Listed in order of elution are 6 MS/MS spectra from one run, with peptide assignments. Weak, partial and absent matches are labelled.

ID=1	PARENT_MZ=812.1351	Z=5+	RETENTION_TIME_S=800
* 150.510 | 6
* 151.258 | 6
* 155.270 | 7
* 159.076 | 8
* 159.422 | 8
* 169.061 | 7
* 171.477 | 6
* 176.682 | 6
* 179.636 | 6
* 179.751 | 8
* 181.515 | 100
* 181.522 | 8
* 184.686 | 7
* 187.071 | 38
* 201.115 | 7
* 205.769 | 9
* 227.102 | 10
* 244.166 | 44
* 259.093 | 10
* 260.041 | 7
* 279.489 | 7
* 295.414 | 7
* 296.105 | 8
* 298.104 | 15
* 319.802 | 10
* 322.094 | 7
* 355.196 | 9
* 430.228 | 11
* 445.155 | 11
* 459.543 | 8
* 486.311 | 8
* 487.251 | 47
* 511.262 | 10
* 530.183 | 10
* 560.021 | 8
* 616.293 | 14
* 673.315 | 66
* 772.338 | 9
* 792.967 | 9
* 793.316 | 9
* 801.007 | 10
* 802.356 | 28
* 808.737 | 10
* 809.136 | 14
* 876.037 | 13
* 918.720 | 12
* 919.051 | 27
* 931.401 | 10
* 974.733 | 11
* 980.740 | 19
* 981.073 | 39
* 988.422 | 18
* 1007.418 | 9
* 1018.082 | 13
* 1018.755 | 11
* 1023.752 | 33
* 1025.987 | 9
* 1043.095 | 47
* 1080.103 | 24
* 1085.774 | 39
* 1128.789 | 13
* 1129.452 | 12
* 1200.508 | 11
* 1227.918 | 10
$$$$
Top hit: AGRPEPEEDEEEEKEEEKEEPEEGEEGEEGEGGEPK
P(correct): 90%
Theoretical neutral mass: 4055.6523 Da | Precursor mass error: -3.3 ppm | Observed mass: 4055.639 Da
Assignments:
  244.166 y2
  430.228 y4
  487.251 y5
  616.293 y6
  673.315 y7
  802.356 y8
  931.401 y9
  988.422 y10
  511.262 b5
  918.720 b23^3
  980.740 b25^3
  1023.752 b26^3
  1085.774 b28^3
  1128.789 b29^3
  355.196 y3-H2O
  808.737 precursor-NH3^5
  445.155 internal EEGE
  919.051 b23^3 13C
  981.073 b25^3 13C

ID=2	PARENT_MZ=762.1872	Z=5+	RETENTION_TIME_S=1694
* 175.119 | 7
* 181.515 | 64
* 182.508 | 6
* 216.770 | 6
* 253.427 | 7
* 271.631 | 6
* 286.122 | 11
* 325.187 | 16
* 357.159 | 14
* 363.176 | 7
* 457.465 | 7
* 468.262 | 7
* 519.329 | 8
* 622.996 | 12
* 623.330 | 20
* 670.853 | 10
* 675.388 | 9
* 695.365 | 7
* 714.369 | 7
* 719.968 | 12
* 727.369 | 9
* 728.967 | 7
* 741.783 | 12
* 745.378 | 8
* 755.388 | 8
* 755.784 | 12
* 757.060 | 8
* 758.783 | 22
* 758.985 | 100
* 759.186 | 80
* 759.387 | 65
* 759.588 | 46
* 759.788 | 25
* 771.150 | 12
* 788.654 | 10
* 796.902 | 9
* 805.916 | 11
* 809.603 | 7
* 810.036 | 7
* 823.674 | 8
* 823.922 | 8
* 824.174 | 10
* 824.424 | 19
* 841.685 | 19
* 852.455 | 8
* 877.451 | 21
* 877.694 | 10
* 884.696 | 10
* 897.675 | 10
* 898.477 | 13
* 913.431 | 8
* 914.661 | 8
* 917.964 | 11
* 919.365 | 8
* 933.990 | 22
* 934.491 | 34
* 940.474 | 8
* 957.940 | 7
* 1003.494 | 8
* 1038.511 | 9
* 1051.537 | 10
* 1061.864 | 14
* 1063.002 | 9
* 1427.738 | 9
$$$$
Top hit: no peptide assigned
Observed mass: 3805.900 Da

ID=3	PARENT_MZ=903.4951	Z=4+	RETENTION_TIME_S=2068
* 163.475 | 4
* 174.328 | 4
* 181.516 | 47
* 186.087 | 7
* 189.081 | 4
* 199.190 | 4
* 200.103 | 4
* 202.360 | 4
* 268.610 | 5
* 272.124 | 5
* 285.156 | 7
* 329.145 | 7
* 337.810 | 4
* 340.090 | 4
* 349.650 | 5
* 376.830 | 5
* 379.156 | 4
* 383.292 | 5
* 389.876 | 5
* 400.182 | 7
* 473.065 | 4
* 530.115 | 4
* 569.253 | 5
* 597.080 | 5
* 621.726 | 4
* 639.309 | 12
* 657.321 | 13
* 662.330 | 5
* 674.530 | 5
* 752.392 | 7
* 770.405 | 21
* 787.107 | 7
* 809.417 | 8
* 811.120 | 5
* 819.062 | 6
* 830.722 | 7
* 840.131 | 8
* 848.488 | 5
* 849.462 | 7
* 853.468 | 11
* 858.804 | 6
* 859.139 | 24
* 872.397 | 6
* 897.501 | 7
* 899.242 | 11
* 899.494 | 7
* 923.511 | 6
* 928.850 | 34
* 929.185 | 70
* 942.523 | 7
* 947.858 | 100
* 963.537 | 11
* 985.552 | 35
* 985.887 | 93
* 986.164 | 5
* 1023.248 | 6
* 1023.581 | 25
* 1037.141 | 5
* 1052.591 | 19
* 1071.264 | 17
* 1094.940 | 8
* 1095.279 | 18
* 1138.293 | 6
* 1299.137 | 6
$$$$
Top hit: GAAEAGSLLGPLGSAPLAGHSSVGPLRPLRGGGFGLSAR
P(correct): 90%
Theoretical neutral mass: 3609.9492 Da | Precursor mass error: +0.6 ppm | Observed mass: 3609.951 Da
Assignments:
  942.523 y19^2
  787.107 y24^3
  858.804 y27^3
  928.850 y29^3
  947.858 y30^3
  985.552 y31^3
  1023.248 y32^3
  1071.264 y34^3
  1094.940 y35^3
  200.103 b3
  329.145 b4
  400.182 b5
  657.321 b8
  770.405 b9
  639.309 b8-H2O
  752.392 b9-H2O
  809.417 b10-H2O
  899.242 precursor-NH3^4
  272.124 internal AAE
  899.494 precursor-NH3^4 13C
  929.185 y29^3 13C
  985.887 y31^3 13C
  1095.279 y35^3 13C

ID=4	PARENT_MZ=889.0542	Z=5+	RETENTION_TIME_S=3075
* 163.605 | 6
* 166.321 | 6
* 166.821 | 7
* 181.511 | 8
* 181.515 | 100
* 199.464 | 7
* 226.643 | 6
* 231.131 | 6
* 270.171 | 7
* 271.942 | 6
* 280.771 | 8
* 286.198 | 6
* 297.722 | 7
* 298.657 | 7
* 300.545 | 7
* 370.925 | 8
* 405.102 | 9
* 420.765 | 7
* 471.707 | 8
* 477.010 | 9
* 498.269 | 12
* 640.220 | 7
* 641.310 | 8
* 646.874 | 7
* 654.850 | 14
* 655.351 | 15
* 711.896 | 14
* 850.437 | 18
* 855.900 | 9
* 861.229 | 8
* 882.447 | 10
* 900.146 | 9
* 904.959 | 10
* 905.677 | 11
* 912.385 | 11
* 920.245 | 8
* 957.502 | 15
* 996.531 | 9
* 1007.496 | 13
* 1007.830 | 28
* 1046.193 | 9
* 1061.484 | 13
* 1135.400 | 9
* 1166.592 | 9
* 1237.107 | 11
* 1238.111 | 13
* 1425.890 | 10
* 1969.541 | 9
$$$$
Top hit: IGHFVEAQILEALGVDYIDESEVLTPADEIHHINKHNFK
P(correct): 60%
Observed mass: 4440.235 Da
Assignments:
  850.437 y14^2
  957.502 y16^2
  1237.107 y21^2
  1007.496 y26^3
  882.447 b8
  498.269 b9^2
  654.850 b12^2
  655.351 b12^2 13C
  1007.830 y26^3 13C

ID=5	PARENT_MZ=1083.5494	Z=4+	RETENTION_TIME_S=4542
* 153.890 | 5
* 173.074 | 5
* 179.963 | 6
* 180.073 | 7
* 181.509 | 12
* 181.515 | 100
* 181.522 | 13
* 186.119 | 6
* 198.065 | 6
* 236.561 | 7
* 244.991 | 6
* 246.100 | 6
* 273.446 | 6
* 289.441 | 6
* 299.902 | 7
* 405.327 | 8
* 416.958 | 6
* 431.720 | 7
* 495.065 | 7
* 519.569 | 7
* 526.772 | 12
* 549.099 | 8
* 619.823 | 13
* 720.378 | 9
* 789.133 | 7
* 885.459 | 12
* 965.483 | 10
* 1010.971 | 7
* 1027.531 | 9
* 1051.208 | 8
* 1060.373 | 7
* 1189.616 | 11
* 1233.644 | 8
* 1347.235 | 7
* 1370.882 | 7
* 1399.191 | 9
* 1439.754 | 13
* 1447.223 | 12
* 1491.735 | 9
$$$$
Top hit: none found
Observed mass: 4330.168 Da

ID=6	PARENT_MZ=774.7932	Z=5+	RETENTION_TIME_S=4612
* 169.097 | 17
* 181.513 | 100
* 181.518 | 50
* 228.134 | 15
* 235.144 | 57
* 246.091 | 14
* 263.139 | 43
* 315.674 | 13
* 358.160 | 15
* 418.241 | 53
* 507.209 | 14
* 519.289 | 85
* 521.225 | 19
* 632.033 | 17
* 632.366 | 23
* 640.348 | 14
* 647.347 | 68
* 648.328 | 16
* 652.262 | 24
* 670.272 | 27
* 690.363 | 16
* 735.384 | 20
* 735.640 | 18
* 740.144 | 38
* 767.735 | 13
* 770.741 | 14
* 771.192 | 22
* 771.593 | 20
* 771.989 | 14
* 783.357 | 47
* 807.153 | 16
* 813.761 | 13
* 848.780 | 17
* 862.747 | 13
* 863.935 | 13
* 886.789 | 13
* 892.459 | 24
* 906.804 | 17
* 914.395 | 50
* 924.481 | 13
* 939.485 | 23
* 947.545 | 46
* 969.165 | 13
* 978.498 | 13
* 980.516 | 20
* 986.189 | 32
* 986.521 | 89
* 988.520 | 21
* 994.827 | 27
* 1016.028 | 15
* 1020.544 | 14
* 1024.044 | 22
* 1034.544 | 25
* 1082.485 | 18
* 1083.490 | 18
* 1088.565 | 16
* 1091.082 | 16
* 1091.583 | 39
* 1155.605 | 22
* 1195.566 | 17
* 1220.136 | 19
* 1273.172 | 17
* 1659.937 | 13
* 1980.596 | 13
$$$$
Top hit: unassigned
Observed mass: 3868.930 Da

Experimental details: This one is from Chlamydomonas reinhardtii. The study determines the structure of retrograde intraflagellar transport trains in Chlamydomonas cilia using cryo-electron tomography and in situ cross-linking mass spectrometry. Cilia from a temperature-sensitive dynein-2 mutant, shifted to the restrictive temperature to enrich retrograde trains, were cross-linked with DSSO during deciliation. Size-exclusion fractions of the digest were analysed by LC-MS in two independent preparations. Protease: trypsin. Instrument for these spectra: Orbitrap Eclipse.